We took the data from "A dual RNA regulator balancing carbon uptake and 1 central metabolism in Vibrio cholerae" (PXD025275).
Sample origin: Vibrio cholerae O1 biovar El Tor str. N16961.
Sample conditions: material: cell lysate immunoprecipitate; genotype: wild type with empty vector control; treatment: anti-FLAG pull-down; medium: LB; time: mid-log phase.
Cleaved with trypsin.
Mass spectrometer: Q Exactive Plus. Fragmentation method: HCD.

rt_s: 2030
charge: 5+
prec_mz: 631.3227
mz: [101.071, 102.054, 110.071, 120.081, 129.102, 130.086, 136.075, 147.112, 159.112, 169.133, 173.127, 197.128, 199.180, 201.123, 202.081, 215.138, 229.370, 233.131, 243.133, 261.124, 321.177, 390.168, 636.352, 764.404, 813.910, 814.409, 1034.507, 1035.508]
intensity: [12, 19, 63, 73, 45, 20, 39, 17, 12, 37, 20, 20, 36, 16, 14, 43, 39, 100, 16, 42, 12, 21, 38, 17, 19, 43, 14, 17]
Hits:
- M(ox)IELSNVNLHYPVPGHFSHSLQTTISSK: 90%
Formula: C140H218N38O43S
Calculated mass: 3151.5761 Da
Taxon: Vibrio cholerae
Precursor neutral mass: 3151.577 Da
Residues whose order the peaks leave open: M1-I2, L4-V13, P14-L21, T23-I25
Peak annotations:
233.131,a2
120.081,F immonium
110.071,H immonium
129.102,y1-H2O
215.138,int TI
261.124,b2
136.075,Y immonium
636.352,y6
390.168,b3
197.128,b2-CH4SO
130.086,y1-NH3
173.127,int LS-CO
813.910,y15++
102.054,E immonium
764.404,y7
147.112,y1
201.123,int LS
243.133,int IE
202.081,int SN
101.071,Q immonium
321.177,y3